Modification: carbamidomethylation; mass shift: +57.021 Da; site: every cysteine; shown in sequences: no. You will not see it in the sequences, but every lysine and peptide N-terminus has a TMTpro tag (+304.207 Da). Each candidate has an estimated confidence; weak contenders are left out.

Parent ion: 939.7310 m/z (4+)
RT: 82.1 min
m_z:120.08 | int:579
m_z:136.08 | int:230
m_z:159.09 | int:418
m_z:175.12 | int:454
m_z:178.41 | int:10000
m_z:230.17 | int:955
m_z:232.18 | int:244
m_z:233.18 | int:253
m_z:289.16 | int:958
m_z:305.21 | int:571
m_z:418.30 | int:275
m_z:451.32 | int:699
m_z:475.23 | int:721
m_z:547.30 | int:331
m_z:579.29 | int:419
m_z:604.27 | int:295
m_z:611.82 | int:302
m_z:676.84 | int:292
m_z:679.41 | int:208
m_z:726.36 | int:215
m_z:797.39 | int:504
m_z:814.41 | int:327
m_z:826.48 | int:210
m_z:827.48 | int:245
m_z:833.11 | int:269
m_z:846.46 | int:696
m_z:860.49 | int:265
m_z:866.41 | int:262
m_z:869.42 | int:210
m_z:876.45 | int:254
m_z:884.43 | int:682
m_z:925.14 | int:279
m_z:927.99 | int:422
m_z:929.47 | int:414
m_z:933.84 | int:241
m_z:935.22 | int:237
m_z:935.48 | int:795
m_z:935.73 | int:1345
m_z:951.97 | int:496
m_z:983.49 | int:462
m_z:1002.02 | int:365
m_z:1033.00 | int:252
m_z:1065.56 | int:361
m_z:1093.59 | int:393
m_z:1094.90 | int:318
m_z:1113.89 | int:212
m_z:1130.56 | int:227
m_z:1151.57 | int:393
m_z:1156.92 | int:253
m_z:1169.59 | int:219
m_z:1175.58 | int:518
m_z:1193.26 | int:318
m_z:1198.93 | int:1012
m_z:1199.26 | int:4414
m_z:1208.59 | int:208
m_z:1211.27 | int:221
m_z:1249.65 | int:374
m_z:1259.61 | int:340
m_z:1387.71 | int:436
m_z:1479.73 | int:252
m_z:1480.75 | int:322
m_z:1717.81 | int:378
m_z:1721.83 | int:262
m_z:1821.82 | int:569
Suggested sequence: NCFASVFEKYFQFQEEGKEGENR (prob. 99%)
Modifications: only the fixed ones
Elemental formula: C150[13C]21H254N36[15N]6O50S
Precursor mass error: +2.1 ppm
Matched intensity: 33%
Backbone bonds with an ion: 17 of 22
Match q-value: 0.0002
From protein: Actin-related protein 2/3 complex subunit 2 (ARPC2, O15144)
Organism: Homo sapiens
Order taken from the database: N1-C2, F11-Q12, Q14-E15, G17-K18, G20-E21
Interpreted peaks:
120.08,immonium F
136.08,immonium Y
175.12,y1
289.16,y2
305.21,whole tag
475.23,y4
547.30,y7(2+)
579.29,b2
604.27,y5
611.82,y8(2+)
726.36,b3
797.39,b4
833.11,y15(3+)
846.46,b9(2+)
866.41,b5-H2O
869.42,y12-NH3(2+)
884.43,b5
925.14,y17(3+)
927.99,b10(2+)
935.22,precursor-H2O(4+)
935.48,precursor-NH3(4+)
935.73,precursor-NH3(4+)+i
983.49,b6
1033.00,y14(2+)
1065.56,b12(2+)
1093.59,y7
1130.56,b7
1259.61,b8
1479.73,y10

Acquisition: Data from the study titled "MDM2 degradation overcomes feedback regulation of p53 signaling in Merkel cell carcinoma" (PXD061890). This one is from Homo sapiens. Proteolysis: trypsin. Spectra from Orbitrap Fusion Lumos, fragmentation method HCD.